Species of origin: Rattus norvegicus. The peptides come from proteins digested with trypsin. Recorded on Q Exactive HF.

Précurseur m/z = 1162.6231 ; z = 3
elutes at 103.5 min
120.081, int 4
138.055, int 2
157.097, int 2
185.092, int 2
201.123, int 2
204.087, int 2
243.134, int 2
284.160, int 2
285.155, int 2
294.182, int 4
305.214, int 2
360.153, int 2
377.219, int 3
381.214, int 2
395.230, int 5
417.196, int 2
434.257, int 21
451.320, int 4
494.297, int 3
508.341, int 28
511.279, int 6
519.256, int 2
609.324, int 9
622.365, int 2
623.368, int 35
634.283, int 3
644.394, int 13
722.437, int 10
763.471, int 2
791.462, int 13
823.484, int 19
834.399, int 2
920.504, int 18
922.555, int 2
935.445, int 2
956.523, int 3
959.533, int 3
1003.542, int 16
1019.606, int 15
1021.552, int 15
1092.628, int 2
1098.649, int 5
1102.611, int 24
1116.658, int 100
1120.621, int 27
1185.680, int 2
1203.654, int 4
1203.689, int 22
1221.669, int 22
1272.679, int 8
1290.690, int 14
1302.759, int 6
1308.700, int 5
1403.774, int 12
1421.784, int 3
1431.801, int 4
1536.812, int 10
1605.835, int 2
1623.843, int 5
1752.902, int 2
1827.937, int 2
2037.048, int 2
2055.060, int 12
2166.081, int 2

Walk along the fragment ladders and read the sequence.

Precursor m/z = 1162.6231, charge = 3+, neutral mass = 3484.847 Da.

Start at 19.018 (water plus a proton) and follow the y series from the C-terminus:
y1 451.320: +432.302 = K(+304.21)
y2 508.341: +57.021 = G
y3 623.368: +115.027 = a mass that would fit D
y4 722.437: +99.069 = V
y5 823.484: +101.047 = T
y6 922.555: +99.071 = V
y7 1019.606: +97.051 = P
y8 1116.658: +97.052 = P
y9 1203.689: +87.031 = S
y10 1302.759: +99.070 = V
y11 1431.801: +129.042 = E
Subtract the last y ion from the whole peptide (MH+): 2054.05 = a gap, left open

b-ion ladder, read starting at the N-terminus, from a single proton (1.007):
b1 434.257: +433.250 = E with the terminal +304.21
b3 644.394: +210.137 = a gap that may be L/I + P (this step gives no order)
b4 791.462: +147.068 = F
b5 920.504: +129.042 = E
b6 1021.552: +101.048 = T
b7 1120.621: +99.069 = V
b8 1221.669: +101.048 = T
b9 1308.700: +87.031 = S
b10 1421.784: +113.084 = L/I
b11 1536.812: +115.028 = D
b12 1623.843: +87.031 = S
b14 1827.937: +204.094 = a gap that may be F + G (this step gives no order)
b16 2055.060: +227.123 = a gap that may be A + R, or L/I + N, or Q + V (this step gives no order)

What the steps support is [TMTpro]-E[210.137 Da]FETVTSLDS[204.094 Da][227.123 Da]EVSPPVTV[115.027 Da]GK[TMTpro]; they leave the rest open. Mass does not tell L from I, so L stands for either.

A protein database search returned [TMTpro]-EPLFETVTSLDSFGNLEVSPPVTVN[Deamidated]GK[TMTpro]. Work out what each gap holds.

210.137 = PL (calculated 210.137)
204.094 = FG (calculated 204.090)
227.123 = NL (calculated 227.127)
115.027 = N[Deamidated] (calculated 115.027)
Peptide mass: 3484.847 Da (calculated).

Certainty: confident, 99%
Annotation:
120.081 → immonium F
157.097 → internal SP-CO
185.092 → internal SP
201.123 → internal TV
243.134 → internal LE
284.160 → internal VSP
285.155 → internal GNL
294.182 → internal PPV
305.214 → tag ion
381.214 → internal VSPP
395.230 → internal PPVT
417.196 → internal TSLD
434.257 → b1
451.320 → y1
494.297 → internal PPVTV
508.341 → y2
609.324 → internal PPVTVN[Deamidated]
623.368 → y3
644.394 → b3
722.437 → y4
763.471 → a4
791.462 → b4
823.484 → y5
920.504 → b5
922.555 → y6
1003.542 → b6-H2O
1019.606 → y7
1021.552 → b6
1092.628 → a7
1098.649 → y8-H2O
1102.611 → b7-H2O
1116.658 → y8
1120.621 → b7
1185.680 → y9-H2O
1203.654 → b8-H2O
1203.689 → y9
1221.669 → b8
1290.690 → b9-H2O
1302.759 → y10
1308.700 → b9
1403.774 → b10-H2O
1421.784 → b10
1431.801 → y11
1536.812 → b11
1605.835 → b12-H2O
1623.843 → b12
1752.902 → b13-H2O
1827.937 → b14
2037.048 → b16-H2O
2055.060 → b16
2166.081 → b17-H2O